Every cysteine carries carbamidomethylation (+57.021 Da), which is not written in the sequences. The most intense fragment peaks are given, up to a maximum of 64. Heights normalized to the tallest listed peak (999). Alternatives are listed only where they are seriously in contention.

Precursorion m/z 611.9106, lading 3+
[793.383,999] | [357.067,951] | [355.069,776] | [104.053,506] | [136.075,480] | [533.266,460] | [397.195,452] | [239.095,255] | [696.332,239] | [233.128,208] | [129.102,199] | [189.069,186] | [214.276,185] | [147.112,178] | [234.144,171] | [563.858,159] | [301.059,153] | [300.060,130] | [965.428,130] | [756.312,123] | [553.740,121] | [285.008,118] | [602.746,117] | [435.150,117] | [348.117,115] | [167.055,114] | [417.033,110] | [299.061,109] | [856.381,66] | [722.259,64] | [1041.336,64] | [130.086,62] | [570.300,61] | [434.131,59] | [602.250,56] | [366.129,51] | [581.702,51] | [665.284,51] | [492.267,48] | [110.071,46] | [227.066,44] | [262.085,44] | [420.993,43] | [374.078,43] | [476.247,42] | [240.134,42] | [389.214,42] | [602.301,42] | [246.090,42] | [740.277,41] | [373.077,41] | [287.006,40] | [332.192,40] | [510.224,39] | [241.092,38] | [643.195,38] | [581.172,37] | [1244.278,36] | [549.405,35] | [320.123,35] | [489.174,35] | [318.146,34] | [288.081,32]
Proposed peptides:
* MGGGGTM[Oxidation]NM[Oxidation]GDPYGSGGQK: good
Mods: oxidation on M7 and oxidation on M9; Elemental formula: C71H112N22O29S3; Monoisotopic mass: 1832.7128 Da; Matched intensity: 46%; Bond coverage: 11 of 18; Source protein: Splicing factor, proline- and glutamine-rich (Sfpq, Q8VIJ6); Protein's organism: Mus musculus; Stretches of unproven order: M1-G2, G4-N8, G10-D11, G17-Q18
Marked peaks: 147.112 = y1, 332.192 = y3, 389.214 = y4, 476.247 = y5, 533.266 = y6, 696.332 = y7, 793.383 = y8, 397.195 = y8²⁺, 965.428 = y10, 189.069 = b2, 246.090 = b3, 722.259 = b8, 1041.336 = b11, 129.102 = y1-H2O, 130.086 = y1-NH3, 262.085 = int M[Oxidation]N, 318.146 = int PYG, 434.131 = int NM[Oxidation]GD, 104.053 = immonium M, 136.075 = immonium Y

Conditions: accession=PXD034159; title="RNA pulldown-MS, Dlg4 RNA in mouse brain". Sample: Mus musculus. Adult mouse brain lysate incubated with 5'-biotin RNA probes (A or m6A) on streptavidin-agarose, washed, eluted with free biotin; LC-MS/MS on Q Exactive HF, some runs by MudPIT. Experimental condition: material: brain lysate; extract: RNA pulldown eluate (biotin elution). The digestion used trypsin. Spectra from Q Exactive HF.